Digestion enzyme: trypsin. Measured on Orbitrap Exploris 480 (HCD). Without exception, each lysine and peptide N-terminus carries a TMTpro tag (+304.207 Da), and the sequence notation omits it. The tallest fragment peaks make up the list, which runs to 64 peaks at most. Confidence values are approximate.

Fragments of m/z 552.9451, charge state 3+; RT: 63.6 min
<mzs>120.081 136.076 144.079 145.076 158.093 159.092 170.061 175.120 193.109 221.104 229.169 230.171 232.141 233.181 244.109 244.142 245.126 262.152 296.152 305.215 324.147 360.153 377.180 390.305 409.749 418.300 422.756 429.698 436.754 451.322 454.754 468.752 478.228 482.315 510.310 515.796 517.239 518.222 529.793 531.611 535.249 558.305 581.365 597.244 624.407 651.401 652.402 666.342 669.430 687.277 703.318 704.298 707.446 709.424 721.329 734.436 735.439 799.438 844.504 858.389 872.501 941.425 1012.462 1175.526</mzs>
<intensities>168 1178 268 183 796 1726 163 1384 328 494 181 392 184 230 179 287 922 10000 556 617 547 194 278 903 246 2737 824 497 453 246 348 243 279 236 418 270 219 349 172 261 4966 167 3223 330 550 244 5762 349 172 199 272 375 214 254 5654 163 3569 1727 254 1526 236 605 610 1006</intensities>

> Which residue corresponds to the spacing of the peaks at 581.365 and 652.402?
A residue mass of 71.037, that of alanine (A), matches the observed gap of 71.037.

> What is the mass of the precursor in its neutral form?
Using (m/z − 1.00728) × 3, the mass is 1655.813 Da.

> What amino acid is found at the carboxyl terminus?
Arginine, symbol R.

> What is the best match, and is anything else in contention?
IYAM[Oxidation]HWGTDSR [0.99]

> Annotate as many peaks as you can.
{"y2": 262.152, "b3": 652.402, "y6": 721.329, "y5": 535.249, "b4-CH4SO": 735.439, "b2": 581.365, "b1": 418.300, "b4": 799.438, "imm. W": 159.092, "y7": 858.389, "y1": 175.120, "imm. Y": 136.076, "y10-CH4SO": 1175.526, "y2-NH3": 245.126, "a1": 390.305, "y1-NH3": 158.093, "whole tag": 305.215, "y9-CH4SO": 1012.462, "y8-CH4SO": 941.425, "HW-CO internal": 296.152, "a3": 624.407, "HW internal": 324.147, "y7(2+)": 429.698, "y6-NH3": 704.298, "y5-NH3": 518.222, "y2-H2O": 244.142, "y4": 478.228, "y3": 377.180, "y6-H2O": 703.318, "parent-CH4SO(3+)": 531.611, "b5(2+)": 468.752, "b5-CH4SO": 872.501, "y5-H2O": 517.239, "y3-NH3": 360.153, "WG internal": 244.109}

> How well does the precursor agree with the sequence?
+5.1 ppm, based on a calculated m/z of 552.9423.